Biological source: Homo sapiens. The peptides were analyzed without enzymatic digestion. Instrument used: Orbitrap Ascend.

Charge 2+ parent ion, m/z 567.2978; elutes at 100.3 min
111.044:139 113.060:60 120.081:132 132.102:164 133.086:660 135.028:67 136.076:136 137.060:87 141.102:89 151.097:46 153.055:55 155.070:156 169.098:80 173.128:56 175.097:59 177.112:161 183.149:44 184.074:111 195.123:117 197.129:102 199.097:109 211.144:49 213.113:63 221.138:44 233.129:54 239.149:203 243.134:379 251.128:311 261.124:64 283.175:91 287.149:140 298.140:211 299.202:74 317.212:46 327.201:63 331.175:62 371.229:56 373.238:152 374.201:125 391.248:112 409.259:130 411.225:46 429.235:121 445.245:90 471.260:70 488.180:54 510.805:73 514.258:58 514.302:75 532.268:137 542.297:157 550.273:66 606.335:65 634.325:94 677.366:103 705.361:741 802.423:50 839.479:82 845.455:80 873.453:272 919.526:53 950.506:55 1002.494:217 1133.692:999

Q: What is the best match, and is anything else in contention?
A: APYPLYPAEL
Confidence: 0.99

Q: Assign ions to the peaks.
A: {"132.102": "y1", "136.076": "Imm-Y", "141.102": "a2", "169.098": "b2", "243.134": "y2-18", "298.140": "int PAE", "411.225": "y4-18", "429.235": "y4", "445.245": "int LYPA", "471.260": "int PYPL", "514.302": "a5", "542.297": "b5", "634.325": "int PYPLY", "677.366": "a6", "705.361": "b6", "845.455": "a8", "873.453": "b8", "1002.494": "b9"}

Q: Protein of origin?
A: RNA-binding protein with multiple splicing (RBPMS, Q93062), residues 149 to 158.

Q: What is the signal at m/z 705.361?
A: The signal at m/z 705.361 is annotated b6: the first 6 residues (APYPLY), charge 1+.

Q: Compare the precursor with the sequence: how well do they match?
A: The error is +0.5 ppm, given a calculated m/z of 567.2975.

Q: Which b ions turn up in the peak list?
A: b2, b5, b6, b8 and b9.